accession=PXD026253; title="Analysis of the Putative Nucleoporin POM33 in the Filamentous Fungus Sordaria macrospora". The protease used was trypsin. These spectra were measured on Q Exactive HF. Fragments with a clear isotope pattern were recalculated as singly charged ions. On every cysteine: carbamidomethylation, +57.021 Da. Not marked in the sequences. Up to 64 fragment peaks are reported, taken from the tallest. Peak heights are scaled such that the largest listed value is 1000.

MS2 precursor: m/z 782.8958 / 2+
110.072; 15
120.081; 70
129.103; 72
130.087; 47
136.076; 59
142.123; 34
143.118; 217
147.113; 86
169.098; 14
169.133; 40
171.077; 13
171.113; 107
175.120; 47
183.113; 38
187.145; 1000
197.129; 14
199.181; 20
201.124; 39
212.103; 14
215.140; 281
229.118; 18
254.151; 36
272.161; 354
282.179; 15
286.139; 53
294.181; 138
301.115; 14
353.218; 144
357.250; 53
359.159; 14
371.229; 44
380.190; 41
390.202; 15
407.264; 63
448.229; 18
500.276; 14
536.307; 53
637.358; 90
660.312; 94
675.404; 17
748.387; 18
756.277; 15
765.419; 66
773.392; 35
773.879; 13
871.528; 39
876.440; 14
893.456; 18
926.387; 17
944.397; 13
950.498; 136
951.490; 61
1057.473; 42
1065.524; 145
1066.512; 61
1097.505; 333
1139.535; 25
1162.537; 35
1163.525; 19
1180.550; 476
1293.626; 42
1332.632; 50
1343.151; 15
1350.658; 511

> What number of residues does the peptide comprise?
14 residues in total.

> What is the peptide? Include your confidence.
TIGIDDGQQTEIFK [firm, 99%]

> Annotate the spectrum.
{"imm F": 120.081, "y(1)-H2O": 129.103, "y(1)-NH3": 130.087, "internal IG-CO": 143.118, "y(1)": 147.113, "internal IG": 171.113, "a(2)": 187.145, "b(2)-H2O": 197.129, "internal ID-CO": 201.124, "b(2)": 215.140, "internal ID": 229.118, "b(3)-H2O": 254.151, "b(3)": 272.161, "internal GID": 286.139, "y(2)": 294.181, "internal DGQ": 301.115, "internal QTE": 359.159, "internal EIF": 390.202, "y(3)": 407.264, "b(5)": 500.276, "y(4)": 536.307, "y(5)": 637.358, "y(6)-NH3": 748.387, "y(6)": 765.419, "y(7)-NH3": 876.440, "y(8)": 950.498, "y(9)": 1065.524, "y(10)-H2O": 1162.537, "y(10)-NH3": 1163.525, "y(10)": 1180.550, "y(11)": 1293.626, "y(12)-H2O": 1332.632, "y(12)": 1350.658}

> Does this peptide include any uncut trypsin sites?
Zero missed sites.

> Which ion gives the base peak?
m/z 187.145 is assigned as a(2), that is, the first 2 residues (TI), charge 1+, minus CO.

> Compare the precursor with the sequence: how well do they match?
Using the theoretical m/z of 782.8963, one obtains an error of -0.6 ppm.